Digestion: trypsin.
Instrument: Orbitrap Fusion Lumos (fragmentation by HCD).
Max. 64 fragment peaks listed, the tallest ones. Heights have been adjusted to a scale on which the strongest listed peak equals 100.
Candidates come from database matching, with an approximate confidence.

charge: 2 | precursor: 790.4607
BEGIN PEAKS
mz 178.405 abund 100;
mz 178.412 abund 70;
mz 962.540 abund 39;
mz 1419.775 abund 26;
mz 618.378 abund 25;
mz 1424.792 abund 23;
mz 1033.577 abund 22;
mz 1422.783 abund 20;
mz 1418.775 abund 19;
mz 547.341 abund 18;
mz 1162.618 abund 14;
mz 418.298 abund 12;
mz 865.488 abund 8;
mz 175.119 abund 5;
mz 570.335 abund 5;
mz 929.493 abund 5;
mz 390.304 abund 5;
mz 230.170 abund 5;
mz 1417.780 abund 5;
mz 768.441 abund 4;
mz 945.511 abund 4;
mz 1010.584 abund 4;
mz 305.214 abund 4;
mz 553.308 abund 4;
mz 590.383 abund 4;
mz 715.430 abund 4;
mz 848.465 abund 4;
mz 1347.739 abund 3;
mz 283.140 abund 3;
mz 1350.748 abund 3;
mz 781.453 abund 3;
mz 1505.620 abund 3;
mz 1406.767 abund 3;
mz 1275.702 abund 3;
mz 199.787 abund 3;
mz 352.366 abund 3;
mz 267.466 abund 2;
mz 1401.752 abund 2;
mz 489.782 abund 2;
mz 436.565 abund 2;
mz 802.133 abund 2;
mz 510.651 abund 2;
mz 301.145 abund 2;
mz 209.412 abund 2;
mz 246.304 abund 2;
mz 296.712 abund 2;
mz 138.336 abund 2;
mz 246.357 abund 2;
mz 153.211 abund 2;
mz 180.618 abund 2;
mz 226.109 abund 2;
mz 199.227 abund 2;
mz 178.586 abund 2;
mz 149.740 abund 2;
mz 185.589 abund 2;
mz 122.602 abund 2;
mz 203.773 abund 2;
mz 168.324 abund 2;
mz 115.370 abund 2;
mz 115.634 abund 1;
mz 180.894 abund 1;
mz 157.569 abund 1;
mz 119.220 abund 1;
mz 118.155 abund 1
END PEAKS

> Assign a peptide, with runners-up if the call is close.
[+304.2071]-LEAPPPTPGQLR [0.99]

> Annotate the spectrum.
175.119: y1; 283.140: internal PGQ; 305.214: intact tag; 390.304: a1; 418.298: b1; 547.341: b2; 553.308: y5-NH3; 570.335: y5; 590.383: a3; 618.378: b3; 715.430: b4; 768.441: y7; 781.453: p-H2O++; 848.465: y8-NH3; 865.488: y8; 945.511: y9-NH3; 962.540: y9; 1010.584: b7; 1033.577: y10; 1162.618: y11